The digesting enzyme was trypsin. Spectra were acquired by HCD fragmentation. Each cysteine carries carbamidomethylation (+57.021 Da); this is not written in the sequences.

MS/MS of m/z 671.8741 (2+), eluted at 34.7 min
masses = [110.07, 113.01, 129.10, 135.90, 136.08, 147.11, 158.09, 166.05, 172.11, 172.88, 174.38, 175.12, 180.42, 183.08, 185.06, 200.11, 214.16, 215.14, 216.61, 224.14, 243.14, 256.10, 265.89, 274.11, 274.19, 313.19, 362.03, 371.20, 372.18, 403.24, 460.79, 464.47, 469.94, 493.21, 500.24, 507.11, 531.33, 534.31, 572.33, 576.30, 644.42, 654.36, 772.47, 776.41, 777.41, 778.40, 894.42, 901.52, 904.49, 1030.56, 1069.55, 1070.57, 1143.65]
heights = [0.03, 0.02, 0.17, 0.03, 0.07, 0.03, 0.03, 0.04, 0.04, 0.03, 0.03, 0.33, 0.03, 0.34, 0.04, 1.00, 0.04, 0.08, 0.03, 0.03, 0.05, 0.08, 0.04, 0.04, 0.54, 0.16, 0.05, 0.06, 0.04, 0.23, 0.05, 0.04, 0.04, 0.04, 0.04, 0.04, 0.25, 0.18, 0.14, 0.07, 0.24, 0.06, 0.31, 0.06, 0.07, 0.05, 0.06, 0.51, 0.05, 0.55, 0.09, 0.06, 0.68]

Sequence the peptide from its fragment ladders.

Given a precursor m/z of 671.8741 and a charge of 2+, the neutral mass equals 1341.734 Da.

y fragments, read from the C-terminus, starting with one water and one proton (19.018):
y1 175.12: +156.10 = R
y2 274.19: +99.07 = V
y3 403.24: +129.05 = E
y4 531.33: +128.09 = K
y5 644.42: +113.09 = L/I
y6 772.47: +128.05 = Q
y7 901.52: +129.05 = E
y8 1030.56: +129.04 = E
y9 1143.65: +113.09 = L/I
The last y ion falls 199.09 short of MH+, which corresponds to a gap that may be A + Q (this step gives no order)

b series, reading in from the N-terminus, initial value a proton (1.007):
b2 200.11: +199.10 = a gap that may be A + Q (this step gives no order)
b3 313.19: +113.08 = L/I
b? 1069.55: +756.36 = residues not identified by this step
Spacing between the final b ion and MH+ minus water: 255.18 = a gap that may be R + V (this step gives no order)

Reading, N- to C-terminus: [gap 199.10]LEEQLKEVR (unresolved stretches are given as masses). I and L are not distinguished.

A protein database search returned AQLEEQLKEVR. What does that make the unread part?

AQ accounts for the 199.10 gap (calc. 199.096).
The whole peptide comes to 1341.725 Da, against 1341.734 measured.

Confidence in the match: very strong
Peak identities: 200.11 [b2]; 1143.65 [y9]; 1030.56 [y8]; 274.19 [y2]; 901.52 [y7]; 183.08 [b2-NH3]; 175.12 [y1]; 772.47 [y6]; 531.33 [y4]; 644.42 [y5]; 403.24 [y3]; 313.19 [b3]; 572.33 [y9++]; 1069.55 [b9]; 215.14 [internal LE-CO]; 576.30 [b10-NH3++]; 243.14 [internal LE]; 172.11 [a2]; 500.24 [internal QLEE]; 372.18 [internal LEE]; 158.09 [y1-NH3]